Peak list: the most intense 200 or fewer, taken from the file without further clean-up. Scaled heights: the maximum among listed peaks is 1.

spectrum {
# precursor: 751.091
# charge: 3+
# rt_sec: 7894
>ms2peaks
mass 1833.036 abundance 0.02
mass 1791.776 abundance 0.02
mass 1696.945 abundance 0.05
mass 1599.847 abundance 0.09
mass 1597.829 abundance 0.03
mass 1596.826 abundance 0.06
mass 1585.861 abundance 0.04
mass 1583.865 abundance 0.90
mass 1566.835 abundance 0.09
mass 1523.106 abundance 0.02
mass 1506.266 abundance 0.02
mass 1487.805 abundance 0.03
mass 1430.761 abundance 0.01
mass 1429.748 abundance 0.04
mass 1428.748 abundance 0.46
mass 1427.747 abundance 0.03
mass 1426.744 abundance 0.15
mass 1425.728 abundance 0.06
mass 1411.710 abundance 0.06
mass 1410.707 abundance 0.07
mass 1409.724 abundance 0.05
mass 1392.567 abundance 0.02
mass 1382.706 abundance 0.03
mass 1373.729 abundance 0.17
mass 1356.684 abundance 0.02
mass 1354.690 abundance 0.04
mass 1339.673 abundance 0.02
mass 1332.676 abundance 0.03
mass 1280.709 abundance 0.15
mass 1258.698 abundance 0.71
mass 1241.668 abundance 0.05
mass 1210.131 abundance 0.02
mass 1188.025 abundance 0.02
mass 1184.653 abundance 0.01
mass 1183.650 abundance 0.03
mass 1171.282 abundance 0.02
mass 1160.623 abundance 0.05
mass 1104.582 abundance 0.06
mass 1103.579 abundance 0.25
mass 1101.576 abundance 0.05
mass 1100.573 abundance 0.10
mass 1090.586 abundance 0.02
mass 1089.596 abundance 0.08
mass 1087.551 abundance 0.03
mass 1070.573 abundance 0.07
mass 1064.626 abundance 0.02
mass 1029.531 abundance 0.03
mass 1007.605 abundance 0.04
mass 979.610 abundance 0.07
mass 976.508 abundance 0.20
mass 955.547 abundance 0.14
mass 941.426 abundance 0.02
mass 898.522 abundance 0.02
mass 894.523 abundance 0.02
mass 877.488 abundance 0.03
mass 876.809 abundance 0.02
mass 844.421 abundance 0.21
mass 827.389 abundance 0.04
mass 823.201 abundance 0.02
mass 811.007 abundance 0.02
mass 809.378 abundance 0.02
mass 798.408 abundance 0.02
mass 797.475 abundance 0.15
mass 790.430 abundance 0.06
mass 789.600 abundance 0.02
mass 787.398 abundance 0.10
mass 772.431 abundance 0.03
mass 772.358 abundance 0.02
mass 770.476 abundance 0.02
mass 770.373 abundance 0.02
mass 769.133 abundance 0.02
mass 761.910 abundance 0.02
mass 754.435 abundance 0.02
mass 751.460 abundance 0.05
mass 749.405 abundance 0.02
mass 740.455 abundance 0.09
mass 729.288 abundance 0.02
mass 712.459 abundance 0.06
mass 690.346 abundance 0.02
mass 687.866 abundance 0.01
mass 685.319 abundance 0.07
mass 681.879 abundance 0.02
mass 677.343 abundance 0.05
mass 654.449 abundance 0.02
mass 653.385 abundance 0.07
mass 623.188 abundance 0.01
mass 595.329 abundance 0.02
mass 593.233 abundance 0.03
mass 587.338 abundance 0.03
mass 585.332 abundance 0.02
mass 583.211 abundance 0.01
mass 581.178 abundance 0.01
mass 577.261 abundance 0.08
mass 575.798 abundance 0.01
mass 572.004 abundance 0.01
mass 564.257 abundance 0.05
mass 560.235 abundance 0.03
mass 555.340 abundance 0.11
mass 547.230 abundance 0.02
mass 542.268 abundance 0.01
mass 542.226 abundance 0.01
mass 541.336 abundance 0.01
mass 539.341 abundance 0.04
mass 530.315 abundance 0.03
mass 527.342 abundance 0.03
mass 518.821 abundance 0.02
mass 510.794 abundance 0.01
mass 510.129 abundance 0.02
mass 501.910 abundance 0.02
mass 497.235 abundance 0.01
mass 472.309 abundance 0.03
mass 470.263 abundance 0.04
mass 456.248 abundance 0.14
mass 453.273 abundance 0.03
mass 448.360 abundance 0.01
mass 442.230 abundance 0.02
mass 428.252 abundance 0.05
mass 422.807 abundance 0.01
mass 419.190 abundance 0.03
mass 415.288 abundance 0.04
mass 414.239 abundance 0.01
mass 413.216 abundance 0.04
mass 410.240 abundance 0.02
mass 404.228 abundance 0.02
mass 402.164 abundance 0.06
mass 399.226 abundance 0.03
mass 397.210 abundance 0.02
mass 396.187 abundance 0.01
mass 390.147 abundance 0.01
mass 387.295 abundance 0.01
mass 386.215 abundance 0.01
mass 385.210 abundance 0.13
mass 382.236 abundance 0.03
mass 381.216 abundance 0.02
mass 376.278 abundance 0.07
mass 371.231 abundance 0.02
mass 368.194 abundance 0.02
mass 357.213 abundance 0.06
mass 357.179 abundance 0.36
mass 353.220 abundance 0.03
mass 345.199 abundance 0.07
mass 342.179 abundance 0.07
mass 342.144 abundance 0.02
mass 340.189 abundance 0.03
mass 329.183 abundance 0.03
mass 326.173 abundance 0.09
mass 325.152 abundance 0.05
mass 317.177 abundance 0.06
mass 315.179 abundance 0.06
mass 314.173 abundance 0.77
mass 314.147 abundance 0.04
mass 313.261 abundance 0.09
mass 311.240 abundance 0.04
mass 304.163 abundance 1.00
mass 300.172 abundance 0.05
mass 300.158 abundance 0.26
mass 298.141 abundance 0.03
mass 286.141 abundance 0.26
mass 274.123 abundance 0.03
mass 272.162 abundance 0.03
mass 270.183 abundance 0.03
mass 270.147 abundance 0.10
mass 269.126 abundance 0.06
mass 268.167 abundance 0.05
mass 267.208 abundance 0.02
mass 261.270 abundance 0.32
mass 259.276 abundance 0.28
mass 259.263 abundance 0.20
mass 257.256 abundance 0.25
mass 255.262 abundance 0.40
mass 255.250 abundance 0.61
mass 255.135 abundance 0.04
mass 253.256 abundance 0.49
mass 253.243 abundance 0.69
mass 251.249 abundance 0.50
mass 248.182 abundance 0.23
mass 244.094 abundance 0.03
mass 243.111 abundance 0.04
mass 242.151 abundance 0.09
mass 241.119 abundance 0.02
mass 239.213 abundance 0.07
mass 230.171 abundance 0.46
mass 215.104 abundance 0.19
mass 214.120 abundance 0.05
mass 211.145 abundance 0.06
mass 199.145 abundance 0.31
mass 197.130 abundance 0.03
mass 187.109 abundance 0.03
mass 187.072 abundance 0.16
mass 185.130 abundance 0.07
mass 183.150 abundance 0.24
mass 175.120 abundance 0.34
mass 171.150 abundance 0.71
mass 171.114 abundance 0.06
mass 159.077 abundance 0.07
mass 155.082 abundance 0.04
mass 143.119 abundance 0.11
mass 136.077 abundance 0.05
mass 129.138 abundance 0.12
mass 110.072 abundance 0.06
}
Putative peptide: VVDALGIPIDGK[TMT6plex]GPLGTDER (almost certain)
Modified residues: a TMT 6/10/11-plex tag on K12 | Monoisotopic mass: 2250.2423 Da | Intensity explained: 42% | Bond coverage: 15 of 19 | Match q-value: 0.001 | Measured neutral mass: 2250.251 Da
Ion assignments: 304.163 (y2) | 1583.865 (y13) | 314.173 (b3) | 1258.698 (y10) | 171.150 (a2) | 230.171 (whole tag) | 357.179 (int(DALG)) | 175.120 (y1) | 199.145 (b2) | 300.158 (int(DAL)) | 286.141 (int(VDA)) | 844.421 (y8) | 1373.729 (y11) | 797.475 (int(PIDGK[TMT6plex]G)) | 385.210 (b4) | 129.138 (reporter ion) | 787.398 (y7) | 740.455 (int(PIDGK[TMT6plex])) | 326.173 (int(PID)) | 242.151 (int(ALG)) | 1566.835 (y13-NH3) | 577.261 (y5) | 357.213 (a4) | 402.164 (y3-NH3) | 315.179 (b3 13C) | 1696.945 (y14) | 1241.668 (y10-NH3) | 268.167 (int(GIP)) | 827.389 (y8-NH3) | 272.162 (int(LGT)) | 399.226 (int(VDAL)) | 560.235 (y5-NH3) | 419.190 (y3) | 877.488 (y15 2+) | 587.338 (int(DGK[TMT6plex]G)) | 530.315 (int(DGK[TMT6plex])) | 472.309 (int(GK[TMT6plex]G)) | 770.373 (y7-NH3) | 690.346 (y6) | 386.215 (b4 13C)

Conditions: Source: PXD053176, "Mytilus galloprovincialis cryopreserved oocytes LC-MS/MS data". Source organism: Mytilus galloprovincialis. The sample: material: oocytes; multiplexed conditions: seawater control, DMSO 1.5 M, ethylene glycol 1.5 M, each cryoprotectant with flash freezing or monitored slow freezing; fraction: 8. The proteins had been digested by trypsin. Mass spectrometer: LTQ Orbitrap Elite.